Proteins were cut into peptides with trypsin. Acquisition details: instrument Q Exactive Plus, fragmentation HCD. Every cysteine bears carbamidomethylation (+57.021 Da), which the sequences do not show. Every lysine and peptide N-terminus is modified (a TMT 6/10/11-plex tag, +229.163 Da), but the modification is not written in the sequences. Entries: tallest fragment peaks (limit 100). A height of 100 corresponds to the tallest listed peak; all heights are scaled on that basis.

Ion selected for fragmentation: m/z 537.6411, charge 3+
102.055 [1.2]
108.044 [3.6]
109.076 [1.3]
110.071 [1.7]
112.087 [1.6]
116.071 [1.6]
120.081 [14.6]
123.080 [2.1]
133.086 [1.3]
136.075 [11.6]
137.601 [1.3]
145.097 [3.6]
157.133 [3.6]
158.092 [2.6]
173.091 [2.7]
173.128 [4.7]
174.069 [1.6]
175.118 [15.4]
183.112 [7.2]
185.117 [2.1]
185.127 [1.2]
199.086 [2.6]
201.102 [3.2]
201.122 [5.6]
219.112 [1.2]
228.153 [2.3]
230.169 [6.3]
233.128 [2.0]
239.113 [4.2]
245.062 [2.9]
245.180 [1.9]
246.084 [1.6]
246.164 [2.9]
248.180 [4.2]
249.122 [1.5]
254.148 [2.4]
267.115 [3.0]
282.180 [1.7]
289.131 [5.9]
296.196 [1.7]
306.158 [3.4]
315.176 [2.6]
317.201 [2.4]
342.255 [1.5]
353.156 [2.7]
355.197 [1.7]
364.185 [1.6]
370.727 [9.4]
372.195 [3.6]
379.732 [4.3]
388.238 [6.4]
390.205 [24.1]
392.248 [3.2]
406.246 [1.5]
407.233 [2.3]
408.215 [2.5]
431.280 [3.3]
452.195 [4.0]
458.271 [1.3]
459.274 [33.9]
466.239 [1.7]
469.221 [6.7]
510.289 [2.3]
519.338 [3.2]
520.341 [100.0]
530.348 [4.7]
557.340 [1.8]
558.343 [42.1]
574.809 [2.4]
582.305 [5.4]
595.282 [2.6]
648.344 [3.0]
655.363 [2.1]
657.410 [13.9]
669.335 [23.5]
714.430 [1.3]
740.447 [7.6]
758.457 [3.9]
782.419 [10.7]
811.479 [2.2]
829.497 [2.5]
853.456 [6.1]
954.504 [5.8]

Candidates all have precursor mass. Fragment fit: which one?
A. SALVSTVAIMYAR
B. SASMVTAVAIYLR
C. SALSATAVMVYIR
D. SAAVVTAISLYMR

(D)
Matches among the b and y ions: 3 for A, 3 for B, 3 for C and 15 for D.

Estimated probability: 99%
Fragment annotation: [(175.118, "y(1)+"), (306.158, "y(2)+"), (469.221, "y(3)+"), (582.305, "y(4)+"), (669.335, "y(5)+"), (782.419, "y(6)+"), (853.456, "y(7)+"), (954.504, "y(8)+"), (317.201, "b(1)+"), (388.238, "b(2)+"), (459.274, "b(3)+"), (558.343, "b(4)+"), (657.410, "b(5)+"), (758.457, "b(6)+"), (829.497, "b(7)+"), (158.092, "y(1)-NH3+"), (289.131, "y(2)-NH3+"), (452.195, "y(3)-NH3+"), (740.447, "b(6)-H2O+"), (811.479, "b(7)-H2O+"), (431.280, "a(3)+"), (530.348, "a(4)+"), (145.097, "internal TA-CO"), (157.133, "internal AI-CO"), (173.091, "internal TA"), (173.128, "internal VT-CO"), (183.112, "internal VT-H2O"), (185.127, "internal AI"), (201.122, "internal VT"), (364.185, "internal SLY"), (112.087, "Imm-R-NH3"), (136.075, "Imm-Y"), (230.169, "tag ion")]